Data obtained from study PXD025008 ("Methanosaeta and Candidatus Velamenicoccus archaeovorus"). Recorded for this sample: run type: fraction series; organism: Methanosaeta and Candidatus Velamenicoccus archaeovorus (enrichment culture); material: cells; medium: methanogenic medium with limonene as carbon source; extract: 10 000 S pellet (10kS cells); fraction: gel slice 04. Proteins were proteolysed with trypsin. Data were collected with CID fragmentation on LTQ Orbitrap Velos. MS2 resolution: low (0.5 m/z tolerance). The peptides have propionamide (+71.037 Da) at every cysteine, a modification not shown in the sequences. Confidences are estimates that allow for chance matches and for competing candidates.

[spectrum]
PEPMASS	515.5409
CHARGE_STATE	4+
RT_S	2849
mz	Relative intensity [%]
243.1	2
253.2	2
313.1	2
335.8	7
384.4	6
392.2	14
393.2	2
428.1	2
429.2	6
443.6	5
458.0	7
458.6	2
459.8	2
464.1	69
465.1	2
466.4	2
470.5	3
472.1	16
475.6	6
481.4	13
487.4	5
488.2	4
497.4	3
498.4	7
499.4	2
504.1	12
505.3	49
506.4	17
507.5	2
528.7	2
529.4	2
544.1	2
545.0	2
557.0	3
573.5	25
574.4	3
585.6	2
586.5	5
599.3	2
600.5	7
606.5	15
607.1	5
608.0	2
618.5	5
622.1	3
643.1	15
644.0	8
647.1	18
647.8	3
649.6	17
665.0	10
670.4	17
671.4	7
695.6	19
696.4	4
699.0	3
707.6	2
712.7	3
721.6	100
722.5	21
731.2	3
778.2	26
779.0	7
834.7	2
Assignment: IEKVEAPFGDKNLILSTGK [near certain]
Chemical formula: C93H155N23O29
Calculated mass: 2058.1361 Da
Order not fixed by the main ion series: K3-A6, G9-N12, S16-K19
Matched peaks:
721.6,b13(2+)
464.1,y13(3+)
505.3,y5
778.2,b14(2+)
573.5,y11(2+)
695.6,y13(2+)
647.1,y12(2+)
506.4,y5 13C
649.6,y18(3+)
670.4,b6
606.5,y17(3+)
392.2,y4
481.4,b13(3+)
665.0,b12(2+)
671.4,b6 13C
618.5,y6
393.2,y4 13C